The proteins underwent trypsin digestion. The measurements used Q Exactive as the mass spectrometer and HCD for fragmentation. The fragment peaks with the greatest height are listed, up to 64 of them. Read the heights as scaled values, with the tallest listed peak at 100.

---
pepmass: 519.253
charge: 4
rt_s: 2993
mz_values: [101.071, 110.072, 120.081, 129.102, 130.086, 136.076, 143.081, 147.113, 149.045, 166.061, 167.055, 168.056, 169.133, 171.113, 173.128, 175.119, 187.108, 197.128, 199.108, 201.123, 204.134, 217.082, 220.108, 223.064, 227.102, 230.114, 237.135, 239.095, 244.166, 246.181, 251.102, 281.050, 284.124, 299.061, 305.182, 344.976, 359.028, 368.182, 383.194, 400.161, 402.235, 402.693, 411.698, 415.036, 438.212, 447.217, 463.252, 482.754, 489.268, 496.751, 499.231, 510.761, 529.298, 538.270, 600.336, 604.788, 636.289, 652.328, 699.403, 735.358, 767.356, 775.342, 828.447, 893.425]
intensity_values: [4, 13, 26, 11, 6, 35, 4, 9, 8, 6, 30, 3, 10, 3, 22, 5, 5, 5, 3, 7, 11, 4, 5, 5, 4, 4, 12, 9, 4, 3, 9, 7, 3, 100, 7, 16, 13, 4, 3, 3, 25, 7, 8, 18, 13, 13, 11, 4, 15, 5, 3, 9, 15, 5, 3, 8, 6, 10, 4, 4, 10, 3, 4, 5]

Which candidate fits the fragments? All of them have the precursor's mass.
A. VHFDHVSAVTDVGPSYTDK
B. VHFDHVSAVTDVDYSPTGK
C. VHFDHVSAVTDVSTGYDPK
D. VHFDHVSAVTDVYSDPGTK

VHFDHVSAVTDVDYSPTGK, option B. Matched b and y ions stand at 12 for A, 17 for B, 13 for C and 14 for D.

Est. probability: 99%
Explained peaks:
- 110.07: imm. H
- 120.08: imm. F
- 129.10: y1-18
- 130.09: y1-17
- 136.08: imm. Y
- 147.11: y1
- 171.11: int(AV)
- 173.13: int(VT-28)
- 187.11: y2-17
- 199.11: int(PT)
- 201.12: int(VT)
- 204.13: y2
- 217.08: int(TD)
- 237.14: b2
- 251.10: int(YS)
- 305.18: y3
- 368.18: b6(2+)
- 400.16: int(HFD)
- 402.24: y4
- 402.69: b7-18(2+)
- 411.70: b7(2+)
- 438.21: b8-18(2+)
- 447.22: b8(2+)
- 489.27: y5
- 496.75: b9(2+)
- 499.23: b4
- 538.27: b10-18(2+)
- 604.79: b11(2+)
- 636.29: b5
- 652.33: y6
- 735.36: b6
- 767.36: y7
- 893.43: b8